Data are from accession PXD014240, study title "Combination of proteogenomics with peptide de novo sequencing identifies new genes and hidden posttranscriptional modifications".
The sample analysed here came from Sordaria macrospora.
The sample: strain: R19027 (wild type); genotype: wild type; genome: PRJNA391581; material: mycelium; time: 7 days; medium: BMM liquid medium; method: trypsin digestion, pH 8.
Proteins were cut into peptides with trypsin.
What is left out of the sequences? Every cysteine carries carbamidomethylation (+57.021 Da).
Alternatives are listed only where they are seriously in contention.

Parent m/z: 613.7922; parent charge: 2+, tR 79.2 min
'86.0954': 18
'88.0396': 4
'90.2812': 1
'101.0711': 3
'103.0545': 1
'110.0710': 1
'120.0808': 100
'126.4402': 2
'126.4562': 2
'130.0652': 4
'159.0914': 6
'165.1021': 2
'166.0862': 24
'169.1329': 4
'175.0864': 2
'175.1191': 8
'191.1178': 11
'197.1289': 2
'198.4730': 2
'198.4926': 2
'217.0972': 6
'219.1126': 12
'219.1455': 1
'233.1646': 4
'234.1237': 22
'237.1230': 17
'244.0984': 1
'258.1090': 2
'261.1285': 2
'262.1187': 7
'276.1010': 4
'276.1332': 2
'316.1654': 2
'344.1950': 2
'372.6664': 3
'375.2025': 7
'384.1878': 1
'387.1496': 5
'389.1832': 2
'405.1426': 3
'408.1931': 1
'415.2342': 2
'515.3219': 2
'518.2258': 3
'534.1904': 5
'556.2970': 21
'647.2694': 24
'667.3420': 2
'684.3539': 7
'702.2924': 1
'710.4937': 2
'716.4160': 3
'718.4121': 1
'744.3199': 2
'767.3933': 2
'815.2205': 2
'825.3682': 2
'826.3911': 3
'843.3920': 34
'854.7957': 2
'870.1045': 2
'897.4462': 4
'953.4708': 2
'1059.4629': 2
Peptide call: IM[Oxidation]QEEPVFAF - very high
PTMs: oxidation on M2
Chemical formula: C57H83N11O17S
Theoretical neutral mass: 1225.5689 Da
Matched intensity: 61%
Bonds covered: 8 of 9
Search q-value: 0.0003
From protein: Glutaminase A (SMACR_02525, A0A8S8ZQD4)
Protein positions: 257-266
Taxon: Sordaria macrospora
Cleavage: one end was not made by the enzyme
Interpreted peaks: 86.0954 -> immonium L/I | 101.0711 -> immonium Q | 120.0808 -> immonium F | 166.0862 -> y1 | 197.1289 -> b2-CH4SO | 219.1126 -> y2-H2O | 237.1230 -> y2 | 258.1090 -> QE internal | 261.1285 -> b2 | 276.1010 -> M[Oxidation]Q internal | 344.1950 -> PVF internal | 384.1878 -> y3 | 387.1496 -> QEE internal | 389.1832 -> b3 | 405.1426 -> M[Oxidation]QE internal | 415.2342 -> PVFA internal | 518.2258 -> b4 | 647.2694 -> b5 | 744.3199 -> b6 | 825.3682 -> b7-H2O | 843.3920 -> b7